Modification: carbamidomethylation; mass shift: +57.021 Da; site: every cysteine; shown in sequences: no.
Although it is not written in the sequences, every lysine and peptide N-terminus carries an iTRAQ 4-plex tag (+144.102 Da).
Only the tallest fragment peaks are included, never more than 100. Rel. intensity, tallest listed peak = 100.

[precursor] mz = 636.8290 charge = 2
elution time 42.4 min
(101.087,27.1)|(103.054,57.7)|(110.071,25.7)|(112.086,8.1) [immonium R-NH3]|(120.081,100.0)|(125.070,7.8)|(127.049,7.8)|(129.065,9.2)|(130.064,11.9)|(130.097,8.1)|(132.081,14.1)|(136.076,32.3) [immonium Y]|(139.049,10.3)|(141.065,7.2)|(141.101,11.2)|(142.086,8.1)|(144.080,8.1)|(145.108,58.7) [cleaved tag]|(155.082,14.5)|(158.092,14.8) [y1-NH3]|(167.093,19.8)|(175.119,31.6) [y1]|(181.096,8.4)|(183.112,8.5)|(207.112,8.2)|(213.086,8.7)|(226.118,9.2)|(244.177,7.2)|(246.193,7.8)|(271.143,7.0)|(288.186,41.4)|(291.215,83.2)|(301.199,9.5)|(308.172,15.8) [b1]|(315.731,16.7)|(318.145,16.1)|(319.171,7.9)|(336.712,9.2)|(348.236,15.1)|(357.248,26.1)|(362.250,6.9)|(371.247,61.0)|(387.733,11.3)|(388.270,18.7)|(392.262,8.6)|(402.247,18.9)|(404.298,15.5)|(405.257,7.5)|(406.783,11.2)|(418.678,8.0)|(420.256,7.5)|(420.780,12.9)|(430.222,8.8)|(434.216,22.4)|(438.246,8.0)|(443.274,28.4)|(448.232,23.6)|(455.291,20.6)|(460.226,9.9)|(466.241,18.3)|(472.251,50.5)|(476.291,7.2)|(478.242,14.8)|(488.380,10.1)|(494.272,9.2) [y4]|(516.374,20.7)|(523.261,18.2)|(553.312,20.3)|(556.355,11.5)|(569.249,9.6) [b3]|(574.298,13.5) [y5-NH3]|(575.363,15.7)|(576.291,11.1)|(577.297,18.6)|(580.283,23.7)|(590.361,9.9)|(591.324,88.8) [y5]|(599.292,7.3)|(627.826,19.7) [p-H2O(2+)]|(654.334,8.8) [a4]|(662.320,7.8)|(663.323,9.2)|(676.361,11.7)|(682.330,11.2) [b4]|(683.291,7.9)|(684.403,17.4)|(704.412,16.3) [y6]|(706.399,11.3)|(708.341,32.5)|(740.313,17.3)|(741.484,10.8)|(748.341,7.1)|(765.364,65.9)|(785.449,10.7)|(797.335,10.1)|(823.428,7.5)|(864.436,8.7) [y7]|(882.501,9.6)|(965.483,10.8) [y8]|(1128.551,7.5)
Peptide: YTCLPGYVR
Assignment confidence: firm, 99%
Modified residues: only the fixed ones; Chemical formula: C55[13C]3H89N14[15N]O15S; Calculated mass: 1271.6454 Da; Backbone bonds with an ion: 6 of 8; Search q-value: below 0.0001; Source protein: C4b-binding protein alpha chain (C4BPA, P04003); Residues: 79-87; Measured neutral mass: 1271.643 Da

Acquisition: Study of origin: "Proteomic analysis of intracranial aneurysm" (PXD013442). Derived from Homo sapiens. Sample details: material: brain vessel tissue; groups in itraq mix: control and three intracranial aneurysm subgroups (pooled). Digestion: trypsin. For these measurements the instrument was LTQ Orbitrap and fragmentation was done by HCD.